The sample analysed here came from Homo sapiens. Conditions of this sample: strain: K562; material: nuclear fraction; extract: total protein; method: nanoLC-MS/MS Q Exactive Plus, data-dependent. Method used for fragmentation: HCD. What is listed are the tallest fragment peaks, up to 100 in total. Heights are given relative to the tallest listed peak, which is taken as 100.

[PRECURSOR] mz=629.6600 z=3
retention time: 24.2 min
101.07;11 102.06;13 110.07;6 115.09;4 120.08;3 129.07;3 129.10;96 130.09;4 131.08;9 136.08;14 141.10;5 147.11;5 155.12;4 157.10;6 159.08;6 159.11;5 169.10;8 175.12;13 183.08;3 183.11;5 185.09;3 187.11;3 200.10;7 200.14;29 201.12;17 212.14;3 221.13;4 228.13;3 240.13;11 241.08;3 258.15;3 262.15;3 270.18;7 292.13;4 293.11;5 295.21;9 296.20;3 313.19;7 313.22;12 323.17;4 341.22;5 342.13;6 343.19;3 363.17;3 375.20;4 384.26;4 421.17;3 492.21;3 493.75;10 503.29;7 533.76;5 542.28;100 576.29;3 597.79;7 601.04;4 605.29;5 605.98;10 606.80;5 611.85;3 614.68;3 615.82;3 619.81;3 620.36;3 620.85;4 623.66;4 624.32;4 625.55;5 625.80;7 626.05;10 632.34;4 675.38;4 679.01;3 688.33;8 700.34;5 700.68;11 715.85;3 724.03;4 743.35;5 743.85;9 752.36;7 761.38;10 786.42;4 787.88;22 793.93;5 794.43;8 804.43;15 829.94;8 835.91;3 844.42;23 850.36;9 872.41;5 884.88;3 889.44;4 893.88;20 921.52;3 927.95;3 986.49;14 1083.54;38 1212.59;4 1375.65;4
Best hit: AKLAQYEPPQEEKRAE
Match probability: 0.99
PTMs: none
Cleavages seen: 13 of 15
Protein: c-Myc-binding protein (MYCBP, Q99417)
Residues: 88-103
Protein's organism: Homo sapiens
Neutral mass: 1885.958 Da
Assignments: [(375.20, "y3"), (503.29, "y4"), (632.34, "y5"), (761.38, "y6"), (889.44, "y7"), (986.49, "y8"), (493.75, "y8++"), (1083.54, "y9"), (542.28, "y9++"), (1212.59, "y10"), (606.80, "y10++"), (1375.65, "y11"), (688.33, "y11++"), (752.36, "y12++"), (787.88, "y13++"), (844.42, "y14++"), (605.98, "y15+++"), (200.14, "b2"), (313.22, "b3"), (384.26, "b4"), (675.38, "b6"), (804.43, "b7"), (872.41, "y7-NH3"), (533.76, "y9-NH3++"), (597.79, "y10-H2O++"), (743.35, "y12-H2O++"), (743.85, "y12-NH3++"), (835.91, "y14-NH3++"), (183.11, "b2-NH3"), (295.21, "b3-H2O"), (296.20, "b3-NH3"), (786.42, "b7-H2O"), (619.81, "b11-NH3++"), (623.66, "parent-H2O+++"), (200.10, "internal-AQ"), (240.13, "internal-EK-H2O"), (258.15, "internal-EK"), (292.13, "internal-QY"), (293.11, "internal-YE"), (313.19, "internal-LAQ"), (323.17, "internal-PPQ"), (363.17, "internal-AQY"), (421.17, "internal-QYE"), (492.21, "internal-AQYE"), (101.07, "immonium Q"), (102.06, "immonium E"), (136.08, "immonium Y")]